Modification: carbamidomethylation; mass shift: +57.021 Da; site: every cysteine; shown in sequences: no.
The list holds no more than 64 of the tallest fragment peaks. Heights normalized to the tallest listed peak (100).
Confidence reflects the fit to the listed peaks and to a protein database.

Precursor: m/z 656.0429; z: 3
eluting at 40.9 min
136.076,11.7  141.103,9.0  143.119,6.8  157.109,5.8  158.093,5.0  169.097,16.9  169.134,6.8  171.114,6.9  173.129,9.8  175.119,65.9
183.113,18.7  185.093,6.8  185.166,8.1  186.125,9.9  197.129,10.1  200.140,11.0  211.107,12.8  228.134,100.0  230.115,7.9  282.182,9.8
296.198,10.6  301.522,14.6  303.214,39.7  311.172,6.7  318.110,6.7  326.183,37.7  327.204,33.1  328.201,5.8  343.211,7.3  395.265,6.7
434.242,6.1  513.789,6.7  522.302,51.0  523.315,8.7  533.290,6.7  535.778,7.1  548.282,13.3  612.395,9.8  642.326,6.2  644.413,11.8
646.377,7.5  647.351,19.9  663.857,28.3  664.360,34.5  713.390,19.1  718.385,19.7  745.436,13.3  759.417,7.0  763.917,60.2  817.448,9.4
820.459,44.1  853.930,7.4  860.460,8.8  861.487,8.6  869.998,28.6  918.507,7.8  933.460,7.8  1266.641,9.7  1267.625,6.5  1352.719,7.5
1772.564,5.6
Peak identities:
| m/z | ion |
|---|---|
| 141.10 | internal PA-CO |
| 157.11 | y1-H2O |
| 158.09 | y1-NH3 |
| 169.10 | internal PA |
| 169.13 | internal VP-CO |
| 175.12 | y1 |
| 197.13 | internal VP |
| 200.14 | a2 |
| 211.11 | b2-NH3 |
| 228.13 | b2 |
| 303.21 | y2 |
| 327.20 | b3 |
| 513.79 | y8-NH3²⁺ |
| 522.30 | y8²⁺ |
| 644.41 | y5 |
| 663.86 | y11²⁺ |
| 664.36 | y11²⁺ iso1 |
| 713.39 | y12²⁺ |
| 759.42 | b14-NH3²⁺ |
| 763.92 | y13²⁺ |
| 820.46 | y14²⁺ |
| 861.49 | y15-NH3²⁺ |
| 870.00 | y15²⁺ |
| 918.51 | y16-NH3²⁺ |
Shortlist:
  INVLTVPADQRDVLEKR, 0.99
Modified residues: none; Elemental formula: C85H148N26O27; Monoisotopic mass: 1965.1007 Da; Share of listed intensity explained: 63%; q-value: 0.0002; Precursor neutral mass: 1965.107 Da; Order not fixed by the main ion series: I1-N2, P7-D9, Q10-D12, V13-E15
Likely co-fragmented peptide: RFTQLVDSTTVAVNASTR, charge 3, m/z 656.02; its peaks: y5 548.28, y6 647.35, y7 718.39, b6 745.44, y8 817.45, b7 860.46

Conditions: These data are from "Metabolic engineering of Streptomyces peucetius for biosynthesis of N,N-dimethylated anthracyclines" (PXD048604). Species: Streptomyces peucetius subsp. caesius. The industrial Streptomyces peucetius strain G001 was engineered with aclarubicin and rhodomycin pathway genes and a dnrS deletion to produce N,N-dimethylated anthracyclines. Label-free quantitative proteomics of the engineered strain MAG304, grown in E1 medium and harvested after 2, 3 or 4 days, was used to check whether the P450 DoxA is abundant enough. Proteins were subjected to digestion with trypsin. Peptides were fragmented with HCD and the spectra were recorded on Q Exactive HF.